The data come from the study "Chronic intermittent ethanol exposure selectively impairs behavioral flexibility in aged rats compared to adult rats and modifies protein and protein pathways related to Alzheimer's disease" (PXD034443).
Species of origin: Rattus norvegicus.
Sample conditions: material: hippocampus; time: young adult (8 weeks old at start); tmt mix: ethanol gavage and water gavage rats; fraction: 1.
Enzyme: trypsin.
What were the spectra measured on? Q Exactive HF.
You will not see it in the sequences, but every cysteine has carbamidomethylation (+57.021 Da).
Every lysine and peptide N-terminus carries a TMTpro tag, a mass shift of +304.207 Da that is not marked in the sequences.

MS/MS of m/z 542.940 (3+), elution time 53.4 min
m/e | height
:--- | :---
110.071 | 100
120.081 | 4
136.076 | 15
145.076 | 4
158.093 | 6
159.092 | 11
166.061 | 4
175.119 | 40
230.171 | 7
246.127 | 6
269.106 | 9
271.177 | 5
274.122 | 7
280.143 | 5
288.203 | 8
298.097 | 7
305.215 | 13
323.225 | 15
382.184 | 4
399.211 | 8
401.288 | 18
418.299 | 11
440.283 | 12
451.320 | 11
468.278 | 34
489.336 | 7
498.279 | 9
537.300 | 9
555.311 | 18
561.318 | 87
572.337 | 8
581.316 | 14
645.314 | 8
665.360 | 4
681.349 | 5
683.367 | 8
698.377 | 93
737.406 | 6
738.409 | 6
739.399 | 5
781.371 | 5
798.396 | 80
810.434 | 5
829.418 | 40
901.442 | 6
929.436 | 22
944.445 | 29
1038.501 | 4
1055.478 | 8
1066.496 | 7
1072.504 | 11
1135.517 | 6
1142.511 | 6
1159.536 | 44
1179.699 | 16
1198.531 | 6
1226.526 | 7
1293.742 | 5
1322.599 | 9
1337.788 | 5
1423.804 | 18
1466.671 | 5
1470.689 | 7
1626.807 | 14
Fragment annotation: 175.119 -> y1+ +R; 288.203 -> y2+ +I; 401.288 -> y3+ +L; 561.318 -> y4+ +C; 698.377 -> y5+ +H; 829.418 -> y6+ +M; 944.445 -> y7+ +D; 1072.504 -> y8+ +Q; 1159.536 -> y9+ +S; 468.278 -> b1+ +Y; 555.311 -> b2+ +S; 683.367 -> b3+ +Q; 798.396 -> b4+ +D; 929.436 -> b5+ +M; 1066.496 -> b6+ +H; 1226.526 -> b7+ +C; 158.093 -> y1-NH3+; 271.177 -> y2-NH3+; 681.349 -> y5-NH3+; 1055.478 -> y8-NH3+; 1142.511 -> y9-NH3+; 537.300 -> b2-H2O+; 665.360 -> b3-H2O+; 781.371 -> b4-NH3+; 440.283 -> a1+; 901.442 -> a5+; 1038.501 -> a6+; 1198.531 -> a7+; 1626.807 -> precursor+; 246.127 -> internal CL-CO; 269.106 -> internal MH; 274.122 -> internal CL; 298.097 -> internal HC; 110.071 -> H immonium; 136.076 -> Y immonium; 305.215 -> tag ion
Peptide call: YSQDMHCLIR
Confidence in the match: confident
Chemical formula: C63[13C]7H112N18[15N]2O20S2
Explained intensity: 78%
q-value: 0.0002